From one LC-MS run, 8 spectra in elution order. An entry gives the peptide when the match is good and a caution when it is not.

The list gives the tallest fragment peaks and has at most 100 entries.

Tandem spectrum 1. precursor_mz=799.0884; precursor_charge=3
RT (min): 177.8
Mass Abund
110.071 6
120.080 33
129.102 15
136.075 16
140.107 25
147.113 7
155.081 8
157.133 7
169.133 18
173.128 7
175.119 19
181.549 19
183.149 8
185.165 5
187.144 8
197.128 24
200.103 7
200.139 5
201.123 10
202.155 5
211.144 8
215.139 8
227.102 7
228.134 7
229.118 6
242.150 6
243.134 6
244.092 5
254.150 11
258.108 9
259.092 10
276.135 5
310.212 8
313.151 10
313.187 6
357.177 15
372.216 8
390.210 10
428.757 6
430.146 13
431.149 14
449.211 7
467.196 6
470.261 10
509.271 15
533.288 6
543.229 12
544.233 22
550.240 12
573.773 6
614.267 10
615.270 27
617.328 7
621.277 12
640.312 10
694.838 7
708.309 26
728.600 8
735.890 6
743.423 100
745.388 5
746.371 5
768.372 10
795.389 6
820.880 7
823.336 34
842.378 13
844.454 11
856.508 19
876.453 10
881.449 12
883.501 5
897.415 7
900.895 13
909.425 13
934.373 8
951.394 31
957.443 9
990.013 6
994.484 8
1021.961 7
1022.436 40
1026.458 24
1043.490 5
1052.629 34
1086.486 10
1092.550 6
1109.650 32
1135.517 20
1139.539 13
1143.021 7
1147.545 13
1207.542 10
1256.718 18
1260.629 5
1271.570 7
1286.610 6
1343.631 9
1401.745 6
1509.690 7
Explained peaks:
120.080 imm(F)
175.119 y1
254.150 int. GPV
310.212 int. PVL
313.151 b3
372.216 y6++
428.757 y7++
509.271 b5
533.288 y4
640.312 b6
743.423 y6
768.372 b7
856.508 y7
897.415 b8
1026.458 b9
1052.629 y9
1109.650 y10
1139.539 b10
1256.718 y11
1286.610 b11
1343.631 b12
Peptide: PQSPVMQEEIFGPVLPIVC[+57.0215]VR, 99%
Elemental formula: C108H175N27O30S2
Calculated mass: 2394.2440 Da
Error: -0.2 ppm
Backbone bonds with an ion: 13 of 20
Order taken from the database: P1-S3, P4-V5, P13-V14, P16-I17, V18-V20

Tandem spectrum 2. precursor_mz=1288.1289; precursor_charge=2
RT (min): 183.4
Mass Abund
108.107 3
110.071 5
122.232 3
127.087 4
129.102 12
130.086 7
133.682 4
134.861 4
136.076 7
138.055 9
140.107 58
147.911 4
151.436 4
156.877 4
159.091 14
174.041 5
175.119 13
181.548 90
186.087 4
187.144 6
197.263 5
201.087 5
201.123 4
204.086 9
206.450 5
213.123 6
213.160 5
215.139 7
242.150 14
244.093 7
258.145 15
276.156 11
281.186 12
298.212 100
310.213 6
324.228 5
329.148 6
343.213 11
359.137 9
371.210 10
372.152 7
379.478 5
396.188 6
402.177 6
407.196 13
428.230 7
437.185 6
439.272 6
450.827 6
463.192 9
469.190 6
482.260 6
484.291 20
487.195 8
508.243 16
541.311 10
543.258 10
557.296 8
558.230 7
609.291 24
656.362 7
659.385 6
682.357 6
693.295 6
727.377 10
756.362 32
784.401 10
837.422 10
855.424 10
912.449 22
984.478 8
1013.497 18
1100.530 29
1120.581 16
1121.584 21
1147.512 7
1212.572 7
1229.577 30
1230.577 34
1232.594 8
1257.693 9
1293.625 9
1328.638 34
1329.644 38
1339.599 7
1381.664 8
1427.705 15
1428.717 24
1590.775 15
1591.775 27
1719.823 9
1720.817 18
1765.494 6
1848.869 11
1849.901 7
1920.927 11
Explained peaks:
129.102 y1-H2O
130.086 y1-NH3
136.076 imm(Y)
159.091 imm(W)
201.087 int. AE
244.093 int. GDA
258.145 y2-H2O
276.156 y2
281.186 b2-NH3
298.212 b2
329.148 int. AGAE
343.213 int. K[+56.0262]W-CO
359.137 int. WGD
371.210 int. K[+56.0262]W
407.196 y3
428.230 int. K[+56.0262]WG
484.291 b3
508.243 y4
541.311 b4
543.258 int. K[+56.0262]WGD
609.291 y5
727.377 b6
756.362 y6
784.401 b7
837.422 b8-H2O
912.449 y8
984.478 b9
1013.497 y9
1100.530 y10
1229.577 y11
1230.577 y11 M+1
1328.638 y12
1329.644 y12 M+1
1427.705 y13
1428.717 y13 M+1
1590.775 y14
1591.775 y14 M+1
1719.823 b16
1720.817 b16 M+1
Peptide: IK[+56.0262]WGDAGAEYVVESTGVFTTMEK at M+1, 90%
Elemental formula: C116H176N26O38S
Calculated mass: 2573.2360 Da
Backbone bonds with an ion: 18 of 22
Order taken from the database: I1-K2, D5-A6, A8-E9, E22-K23

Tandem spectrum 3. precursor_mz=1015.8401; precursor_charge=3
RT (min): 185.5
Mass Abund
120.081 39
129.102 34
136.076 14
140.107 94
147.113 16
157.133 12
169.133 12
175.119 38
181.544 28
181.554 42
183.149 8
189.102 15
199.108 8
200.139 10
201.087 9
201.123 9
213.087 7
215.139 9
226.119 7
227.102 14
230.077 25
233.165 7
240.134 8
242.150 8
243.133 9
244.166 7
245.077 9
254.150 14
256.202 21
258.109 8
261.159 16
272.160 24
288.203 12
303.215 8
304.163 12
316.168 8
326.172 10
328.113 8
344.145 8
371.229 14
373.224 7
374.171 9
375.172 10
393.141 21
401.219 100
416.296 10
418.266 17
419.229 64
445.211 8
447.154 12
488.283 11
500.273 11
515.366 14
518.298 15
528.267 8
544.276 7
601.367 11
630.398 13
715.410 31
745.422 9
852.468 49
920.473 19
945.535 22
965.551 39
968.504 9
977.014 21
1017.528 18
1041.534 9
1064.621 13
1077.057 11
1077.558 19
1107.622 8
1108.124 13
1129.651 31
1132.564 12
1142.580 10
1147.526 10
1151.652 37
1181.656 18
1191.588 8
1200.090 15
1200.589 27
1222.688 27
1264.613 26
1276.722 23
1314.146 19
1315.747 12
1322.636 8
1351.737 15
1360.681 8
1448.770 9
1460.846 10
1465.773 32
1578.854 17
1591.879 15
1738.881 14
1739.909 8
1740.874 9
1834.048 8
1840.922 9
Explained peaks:
120.081 imm(F)
175.119 y1
201.087 int. AE
215.139 int. LT
243.133 int. EL
244.166 int. SK[+56.0262]-CO
245.077 int. ED
254.150 int. SK[+56.0262]-H2O
272.160 int. SK[+56.0262]
304.163 y2
344.145 int. VED
371.229 int. SK[+56.0262]V
375.172 int. LTC[+57.0215]
401.219 b3-H2O
419.229 b3
445.211 int. MAEL
447.154 int. EDMA
488.283 y3
500.273 int. SK[+56.0262]VE
518.298 b4
528.267 int. K[+56.0262]VED
601.367 y4
715.410 y5
852.468 y6
920.473 y15++
965.551 y7
968.504 y16-NH3++
977.014 y16++
1041.534 y17++
1064.621 y8
1077.057 y18++
1077.558 y18++ M+1
1142.580 y19++
1151.652 y9
1200.090 y20++
1200.589 y20++ M+1
1222.688 y10
1264.613 y21++
1314.146 y22++
1351.737 y11
1465.773 y12
1578.854 y13
1738.881 y14
Peptide: FSK[+56.0262]VEDMAELTC[+57.0215]LNEASVLHNLK[+56.0262]ER, 90%
Elemental formula: C131H213N35O44S2
Calculated mass: 3044.4947 Da
Error: +1.2 ppm
Backbone bonds with an ion: 22 of 24
Order taken from the database: F1-K3

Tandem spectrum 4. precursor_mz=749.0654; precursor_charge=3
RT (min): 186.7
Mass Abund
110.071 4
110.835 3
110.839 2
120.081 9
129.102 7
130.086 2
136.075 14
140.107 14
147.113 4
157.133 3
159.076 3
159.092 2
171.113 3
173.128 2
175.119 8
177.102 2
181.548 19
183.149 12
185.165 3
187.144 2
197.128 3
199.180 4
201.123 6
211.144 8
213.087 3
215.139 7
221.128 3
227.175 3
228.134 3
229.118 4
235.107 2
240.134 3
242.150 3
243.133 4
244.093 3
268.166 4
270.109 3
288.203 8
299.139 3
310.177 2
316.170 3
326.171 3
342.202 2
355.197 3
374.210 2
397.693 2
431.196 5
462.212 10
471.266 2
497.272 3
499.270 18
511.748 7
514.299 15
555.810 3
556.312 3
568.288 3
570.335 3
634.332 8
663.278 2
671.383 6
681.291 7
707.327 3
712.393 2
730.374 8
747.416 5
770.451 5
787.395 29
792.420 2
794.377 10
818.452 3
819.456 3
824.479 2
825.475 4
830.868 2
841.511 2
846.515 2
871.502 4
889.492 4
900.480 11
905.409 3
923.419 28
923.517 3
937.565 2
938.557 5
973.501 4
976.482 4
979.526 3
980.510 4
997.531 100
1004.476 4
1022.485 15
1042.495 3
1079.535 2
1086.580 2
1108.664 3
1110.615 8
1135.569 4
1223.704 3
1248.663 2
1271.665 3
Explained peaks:
136.075 imm(Y)
171.113 int. LG
175.119 y1
183.149 int. LP-CO
199.180 int. LL-CO
201.123 int. EV-CO
211.144 int. LP
215.139 int. IE-CO
227.175 int. LL
229.118 int. EV
243.133 int. IE
268.166 int. PLG
288.203 y2
299.139 b2-NH3
316.170 b2
342.202 int. IEV
355.197 int. PLGS
397.693 b6++
431.196 b3
462.212 b7++
497.272 y4-NH3
499.270 y9++
511.748 b8++
514.299 y4
555.810 y10++
556.312 y10++ M+1
568.288 b9++
663.278 b5-H2O
681.291 b5
730.374 y6
787.395 y7
794.377 b6
900.480 y8
905.409 b7-H2O
923.419 b7
979.526 y9-H2O
980.510 y9-NH3
997.531 y9
1004.476 b8-H2O
1022.485 b8
1110.615 y10
1135.569 b9
1223.704 y11
1248.663 b10
Peptide: MK[+56.0262]DSYIEVLLPLGSEPELR, 70%; something else, 30%

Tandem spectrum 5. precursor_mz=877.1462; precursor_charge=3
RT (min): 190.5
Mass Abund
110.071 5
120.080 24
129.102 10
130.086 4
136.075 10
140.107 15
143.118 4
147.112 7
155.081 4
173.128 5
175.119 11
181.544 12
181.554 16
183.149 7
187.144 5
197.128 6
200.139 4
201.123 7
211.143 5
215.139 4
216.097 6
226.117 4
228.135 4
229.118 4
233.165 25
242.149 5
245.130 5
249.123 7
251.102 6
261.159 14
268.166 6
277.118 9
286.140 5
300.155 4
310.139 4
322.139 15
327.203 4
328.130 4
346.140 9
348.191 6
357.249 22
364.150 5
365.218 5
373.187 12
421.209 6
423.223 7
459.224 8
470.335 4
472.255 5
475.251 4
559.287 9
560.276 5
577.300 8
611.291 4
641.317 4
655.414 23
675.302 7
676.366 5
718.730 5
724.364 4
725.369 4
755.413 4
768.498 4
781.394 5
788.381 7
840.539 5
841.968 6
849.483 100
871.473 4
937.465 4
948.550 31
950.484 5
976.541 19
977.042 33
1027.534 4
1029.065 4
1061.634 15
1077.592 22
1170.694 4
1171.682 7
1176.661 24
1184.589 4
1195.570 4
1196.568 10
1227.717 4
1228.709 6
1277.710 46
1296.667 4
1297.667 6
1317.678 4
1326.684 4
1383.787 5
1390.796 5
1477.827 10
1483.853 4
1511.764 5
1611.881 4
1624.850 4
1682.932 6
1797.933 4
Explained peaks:
110.071 imm(H)
120.080 imm(F)
129.102 y1-H2O
130.086 y1-NH3
147.112 y1
233.165 a2
261.159 b2
348.191 b3
357.249 y3
459.224 b4-NH3
841.968 y15++
871.473 prec-NH3+++
1029.065 y18++
1077.592 y19++
1383.787 y12
1611.881 y14
1682.932 y15
Peptide: FLSQPFQVAEVFTGHMGK[+56.0262]LVPLK, 30%; something else, 70%

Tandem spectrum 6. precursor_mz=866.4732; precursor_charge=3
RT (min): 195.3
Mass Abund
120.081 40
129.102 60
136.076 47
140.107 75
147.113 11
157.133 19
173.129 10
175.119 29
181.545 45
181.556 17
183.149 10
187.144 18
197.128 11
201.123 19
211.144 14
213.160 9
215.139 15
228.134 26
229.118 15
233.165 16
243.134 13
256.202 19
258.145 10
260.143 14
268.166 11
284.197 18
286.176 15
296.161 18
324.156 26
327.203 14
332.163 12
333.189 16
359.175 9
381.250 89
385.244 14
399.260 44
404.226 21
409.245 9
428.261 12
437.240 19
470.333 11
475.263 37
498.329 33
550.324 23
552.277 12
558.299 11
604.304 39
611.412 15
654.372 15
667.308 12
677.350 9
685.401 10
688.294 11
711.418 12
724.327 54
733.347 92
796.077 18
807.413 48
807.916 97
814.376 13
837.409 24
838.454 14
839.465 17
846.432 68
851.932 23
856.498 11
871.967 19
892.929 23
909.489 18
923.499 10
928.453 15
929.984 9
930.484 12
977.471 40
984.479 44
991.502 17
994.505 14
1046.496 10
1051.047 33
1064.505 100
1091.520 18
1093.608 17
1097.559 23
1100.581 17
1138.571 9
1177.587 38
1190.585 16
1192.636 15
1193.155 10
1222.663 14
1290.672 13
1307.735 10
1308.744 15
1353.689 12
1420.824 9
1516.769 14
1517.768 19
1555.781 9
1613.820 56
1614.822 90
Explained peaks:
175.119 y1
187.144 a2
197.128 b2-H2O
215.139 b2
324.156 int. PPE
327.203 int. VLN
332.163 int. LSM
333.189 y3
359.175 int. LNM
381.250 b3-H2O
385.244 int. TK[+56.0262]V
399.260 b3
404.226 y4
437.240 int. PPEI
470.333 a4
475.263 y5
498.329 b4
550.324 int. PPEIL
604.304 y6
611.412 b5
654.372 b11++
733.347 y7
807.413 y15++
839.465 b7-NH3
846.432 y8
856.498 b7
977.471 y9
1046.496 y10-H2O
1064.505 y10
1177.587 y11
1290.672 y12
1307.735 b11
1308.744 b11 M+1
1420.824 b12
1516.769 y14
1517.768 y14 M+1
1613.820 y15
1614.822 y15 M+1
Peptide: ITK[+56.0262]VLNMKPPEILSMIEEAAGTR, 90%
Elemental formula: C114H197N29O35S2
Calculated mass: 2596.3968 Da
Error: +0.4 ppm
Backbone bonds with an ion: 18 of 22
Order taken from the database: I1-T2, N6-M7, P10-E11, G21-T22

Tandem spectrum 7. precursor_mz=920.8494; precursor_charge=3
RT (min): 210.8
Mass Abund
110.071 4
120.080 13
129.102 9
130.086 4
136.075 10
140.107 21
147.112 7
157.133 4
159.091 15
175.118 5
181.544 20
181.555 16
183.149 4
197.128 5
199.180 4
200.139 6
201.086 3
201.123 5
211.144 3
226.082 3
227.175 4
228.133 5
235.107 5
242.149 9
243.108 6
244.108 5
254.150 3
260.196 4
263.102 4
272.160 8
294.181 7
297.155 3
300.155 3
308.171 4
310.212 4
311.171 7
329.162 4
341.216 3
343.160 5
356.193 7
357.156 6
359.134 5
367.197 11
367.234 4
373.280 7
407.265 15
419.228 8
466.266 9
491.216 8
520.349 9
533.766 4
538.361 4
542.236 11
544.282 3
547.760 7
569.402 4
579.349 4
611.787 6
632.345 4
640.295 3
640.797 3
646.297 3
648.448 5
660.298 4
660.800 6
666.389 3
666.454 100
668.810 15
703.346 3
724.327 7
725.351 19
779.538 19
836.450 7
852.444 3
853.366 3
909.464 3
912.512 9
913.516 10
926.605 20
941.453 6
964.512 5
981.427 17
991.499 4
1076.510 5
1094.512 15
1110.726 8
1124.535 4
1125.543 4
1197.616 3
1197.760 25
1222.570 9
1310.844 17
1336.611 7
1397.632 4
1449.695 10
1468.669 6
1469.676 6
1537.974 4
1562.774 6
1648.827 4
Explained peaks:
110.071 imm(H)
120.080 imm(F)
129.102 y1-H2O
130.086 y1-NH3
147.112 y1
183.149 int. LP-CO
197.128 int. PV
199.180 int. II-CO
200.139 int. NI-CO
201.086 int. AE
201.123 int. IS
211.144 int. LP
227.175 int. II
228.133 int. NI
242.149 int. QL
243.108 int. QN
254.150 int. SK[+56.0262]-H2O
260.196 y2
272.160 int. SK[+56.0262]
294.181 int. PPV
308.171 b3
310.212 int. PVL
341.216 int. NII
356.193 int. LQN
373.280 y3
407.265 int. LPPV
419.228 int. SK[+56.0262]F
491.216 b9++
520.349 int. PPVLL
547.760 b10++
569.402 y5
611.787 b11++
660.298 b12-NH3++
660.800 b12-NH3++ M+1
666.454 y6
668.810 b12++
724.327 b7
725.351 b13++
779.538 y7
853.366 b8
926.605 y8
981.427 b9
1094.512 b10
1110.726 y9
1197.760 y10
1222.570 b11
1310.844 y11
1336.611 b12
1449.695 b13
1537.974 y13
1562.774 b14
Peptide: LGHAETDEQLQNIISK[+56.0262]FLPPVLLK at M+1, 90%
Elemental formula: C127H207N31O37
Calculated mass: 2758.5269 Da
Backbone bonds with an ion: 17 of 23
Order taken from the database: L1-H3, A4-D7, P20-V21

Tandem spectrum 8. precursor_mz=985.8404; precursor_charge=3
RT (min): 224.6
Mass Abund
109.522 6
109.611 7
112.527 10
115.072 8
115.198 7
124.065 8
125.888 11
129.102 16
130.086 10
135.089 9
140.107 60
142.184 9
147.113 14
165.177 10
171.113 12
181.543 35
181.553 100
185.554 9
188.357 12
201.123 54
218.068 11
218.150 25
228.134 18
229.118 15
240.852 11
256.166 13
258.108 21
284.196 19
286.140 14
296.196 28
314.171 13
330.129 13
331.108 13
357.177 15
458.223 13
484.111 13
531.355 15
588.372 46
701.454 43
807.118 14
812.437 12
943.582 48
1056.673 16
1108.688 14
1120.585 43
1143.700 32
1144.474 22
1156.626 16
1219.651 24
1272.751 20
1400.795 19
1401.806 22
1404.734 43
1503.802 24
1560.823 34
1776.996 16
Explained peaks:
129.102 y1-H2O
130.086 y1-NH3
147.113 y1
201.123 a2
218.150 y2
229.118 b2
330.129 int. EEA
357.177 b3
458.223 int. EQSI
531.355 y5
588.372 y6
701.454 y7
943.582 y9
1056.673 y10
1143.700 y11
1144.474 b10
1400.795 y13
1401.806 y13 M+1
Peptide: DIQEN[+0.9840]DEEAVQVK[+56.0262]EQSILELGSLLAK, 35%; something else, 65%

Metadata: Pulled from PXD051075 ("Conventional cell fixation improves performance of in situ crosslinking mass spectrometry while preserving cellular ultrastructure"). The study's record names Escherichia coli and Homo sapiens. Sample conditions: strain: A549; material: cells; treatment: no fixation; dose: 1 mM labeling reagent; time: 30 min labeling; medium: Ham's F-12K with 10% FBS. The proteins were cleaved with trypsin. Fragmentation was carried out by HCD, with Orbitrap Eclipse as the instrument.